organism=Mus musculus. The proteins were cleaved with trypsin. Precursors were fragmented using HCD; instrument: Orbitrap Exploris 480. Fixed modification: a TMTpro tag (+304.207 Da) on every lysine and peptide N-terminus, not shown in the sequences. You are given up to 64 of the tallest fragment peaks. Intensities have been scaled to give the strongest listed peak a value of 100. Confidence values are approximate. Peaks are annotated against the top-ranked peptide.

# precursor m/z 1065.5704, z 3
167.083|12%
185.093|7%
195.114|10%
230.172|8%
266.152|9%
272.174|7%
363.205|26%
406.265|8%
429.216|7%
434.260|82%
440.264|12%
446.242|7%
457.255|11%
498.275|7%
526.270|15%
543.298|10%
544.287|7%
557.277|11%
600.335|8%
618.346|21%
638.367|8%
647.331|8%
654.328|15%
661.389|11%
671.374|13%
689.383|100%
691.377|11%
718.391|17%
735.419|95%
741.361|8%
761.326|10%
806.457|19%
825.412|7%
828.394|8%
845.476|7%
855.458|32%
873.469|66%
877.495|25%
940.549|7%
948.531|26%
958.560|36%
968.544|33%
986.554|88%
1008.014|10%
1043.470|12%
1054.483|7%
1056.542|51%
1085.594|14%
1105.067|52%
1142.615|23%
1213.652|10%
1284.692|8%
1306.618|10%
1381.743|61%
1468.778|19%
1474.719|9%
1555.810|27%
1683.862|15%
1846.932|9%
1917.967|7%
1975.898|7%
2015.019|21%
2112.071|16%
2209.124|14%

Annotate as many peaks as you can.
y2 +PR (272.174), y4 +PA (440.264), y6 +PT (638.367), y7 +P (735.419), y8 +A (806.457), y9 +A (877.495), y10 +A (948.531), y11 +H (1085.594), y11²⁺ (543.298), y12 +G (1142.615), y13 +A (1213.652), y14 +A (1284.692), y15 +P (1381.743), y15²⁺ (691.377), y16 +S (1468.778), y17 +S (1555.810), y18 +Q (1683.862), y19 +Y (1846.932), y20 +A (1917.967), y21 +P (2015.019), y21²⁺ (1008.014), y22 +P (2112.071), y22²⁺ (1056.542), y23 +P (2209.124), y23²⁺ (1105.067), b1 +E (434.260), b3 +PS (618.346), b4 +A (689.383), b6 +PS (873.469), b7 +I (986.554), y7-NH3 (718.391), b3-H2O (600.335), b4-H2O (671.374), b6-H2O (855.458), b7-H2O (968.544), a1 (406.265), a4 (661.389), a6 (845.476), a7 (958.560), int. PS-H2O (167.083), int. PS (185.093), int. PP (195.114), int. PPA (266.152), int. PPPA (363.205), int. PPAY (429.216), int. PPPAY (526.270), int. PPAYQ (557.277), int. PPPAYQ (654.328)

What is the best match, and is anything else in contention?
1. EPSAPSIPPPAYQSSPAAGHAAAPPTPAPR | 90%

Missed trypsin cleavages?
There are none.

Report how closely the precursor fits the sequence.
That is an error of +12.9 ppm, since the calculated m/z is 1065.5566.

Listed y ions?
y2, y4, y6, y7, y8, y9, y10, y11, y12, y13, y14, y15, y16, y17, y18, y19, y20, y21, y22 and y23.

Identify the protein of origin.
Programmed cell death 6-interacting protein (Pdcd6ip, Q9WU78), residues 716 to 745.